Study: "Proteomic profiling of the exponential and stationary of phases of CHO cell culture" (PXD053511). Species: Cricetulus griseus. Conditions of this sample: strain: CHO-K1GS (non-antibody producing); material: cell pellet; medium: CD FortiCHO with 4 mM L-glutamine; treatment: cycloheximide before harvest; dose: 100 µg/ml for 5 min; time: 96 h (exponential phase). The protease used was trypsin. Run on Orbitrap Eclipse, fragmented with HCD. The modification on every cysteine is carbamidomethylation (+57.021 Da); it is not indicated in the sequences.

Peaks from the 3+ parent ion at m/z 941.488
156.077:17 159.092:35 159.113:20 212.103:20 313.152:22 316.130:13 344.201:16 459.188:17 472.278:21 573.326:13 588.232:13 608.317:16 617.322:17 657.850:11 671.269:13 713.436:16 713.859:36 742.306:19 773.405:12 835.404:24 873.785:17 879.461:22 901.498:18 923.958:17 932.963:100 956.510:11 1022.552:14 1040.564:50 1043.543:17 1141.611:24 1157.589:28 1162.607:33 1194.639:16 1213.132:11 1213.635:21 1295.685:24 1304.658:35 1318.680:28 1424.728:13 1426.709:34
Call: SVPNTPLRPNQQSVFNSSFSELFVK
Conf.: fairly high
Modified residues: none | Chemical formula: C127H196N34O39 | Calculated mass: 2821.4399 Da | Cleavages seen: 7 of 24 | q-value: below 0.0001 | Residues whose order the peaks leave open: S1-V2, P3-N4, P6-V14, S18-K25
Peak labels: a2 159.113, internal PNT 313.152, b12-H2O²⁺ 657.850, y23³⁺ 879.461, y8 956.510, y9 1043.543, y10 1157.589, y20²⁺ 1162.607, y21²⁺ 1213.132, y21²⁺+i 1213.635, y11 1304.658, y23²⁺ 1318.680